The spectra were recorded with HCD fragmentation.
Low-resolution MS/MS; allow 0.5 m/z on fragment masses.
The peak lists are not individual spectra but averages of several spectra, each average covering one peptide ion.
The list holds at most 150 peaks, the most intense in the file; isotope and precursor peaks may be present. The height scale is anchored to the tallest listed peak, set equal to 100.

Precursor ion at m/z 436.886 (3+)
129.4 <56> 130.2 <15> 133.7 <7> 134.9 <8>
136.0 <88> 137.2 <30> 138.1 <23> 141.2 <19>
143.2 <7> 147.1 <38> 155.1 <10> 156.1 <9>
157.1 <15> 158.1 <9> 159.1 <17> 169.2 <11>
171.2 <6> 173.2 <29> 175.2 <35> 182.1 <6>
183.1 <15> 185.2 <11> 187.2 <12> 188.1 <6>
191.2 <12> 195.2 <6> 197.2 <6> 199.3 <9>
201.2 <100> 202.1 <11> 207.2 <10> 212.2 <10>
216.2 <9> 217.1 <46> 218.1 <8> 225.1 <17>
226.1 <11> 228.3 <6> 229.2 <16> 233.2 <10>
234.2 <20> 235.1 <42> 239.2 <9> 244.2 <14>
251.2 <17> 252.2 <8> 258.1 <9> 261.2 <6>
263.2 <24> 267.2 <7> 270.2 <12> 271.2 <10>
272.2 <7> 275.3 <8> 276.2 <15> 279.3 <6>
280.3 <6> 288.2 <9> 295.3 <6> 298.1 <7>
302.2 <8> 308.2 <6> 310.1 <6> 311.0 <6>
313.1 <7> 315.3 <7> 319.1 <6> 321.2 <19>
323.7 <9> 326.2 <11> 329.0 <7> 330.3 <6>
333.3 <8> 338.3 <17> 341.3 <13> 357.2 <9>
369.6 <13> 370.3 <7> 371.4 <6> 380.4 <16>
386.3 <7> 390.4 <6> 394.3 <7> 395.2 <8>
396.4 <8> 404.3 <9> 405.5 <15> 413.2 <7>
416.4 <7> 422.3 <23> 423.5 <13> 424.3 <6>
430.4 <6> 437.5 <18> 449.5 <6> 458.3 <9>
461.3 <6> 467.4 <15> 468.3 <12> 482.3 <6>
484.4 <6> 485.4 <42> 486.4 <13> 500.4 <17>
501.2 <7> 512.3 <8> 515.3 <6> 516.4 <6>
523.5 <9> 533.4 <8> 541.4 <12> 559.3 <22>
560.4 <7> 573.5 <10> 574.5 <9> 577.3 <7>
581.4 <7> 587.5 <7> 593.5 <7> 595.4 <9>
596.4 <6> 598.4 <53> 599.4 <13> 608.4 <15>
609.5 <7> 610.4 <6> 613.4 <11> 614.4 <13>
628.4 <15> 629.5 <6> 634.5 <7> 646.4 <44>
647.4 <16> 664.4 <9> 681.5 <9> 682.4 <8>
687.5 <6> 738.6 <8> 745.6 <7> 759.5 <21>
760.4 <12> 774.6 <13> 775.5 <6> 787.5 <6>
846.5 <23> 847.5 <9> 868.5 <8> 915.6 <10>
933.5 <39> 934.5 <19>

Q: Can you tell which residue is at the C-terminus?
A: The residue is lysine (K).

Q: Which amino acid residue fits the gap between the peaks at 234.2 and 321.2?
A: They sit 87.0 apart, and that matches serine (S) (residue mass 87.0).

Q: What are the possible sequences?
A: FDISSLSHTSSK
Estimated probability: 0.99

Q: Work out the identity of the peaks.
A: 147.1 (y1); 234.2 (y2); 321.2 (y3); 422.3 (y4); 559.3 (y5); 646.4 (y6); 759.5 (y7); 380.4 (y7^2); 846.5 (y8); 933.5 (y9); 467.4 (y9^2); 581.4 (y11^2); 263.2 (b2); 217.1 (y2-NH3); 404.3 (y4-H2O); 235.1 (a2); 216.2 (y2-H2O or y6^3); 560.4 (y5 13C); 647.4 (y6 13C); 760.4 (y7 13C); 847.5 (y8 13C); 934.5 (y9 13C)

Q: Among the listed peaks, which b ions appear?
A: b2.

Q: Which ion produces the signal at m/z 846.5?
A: That peak, m/z 846.5, is y8: the last 8 residues (SLSHTSSK), charge 1+.

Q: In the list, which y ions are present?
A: y1, y2, y3, y4, y5, y6, y7, y8, y9 and y11.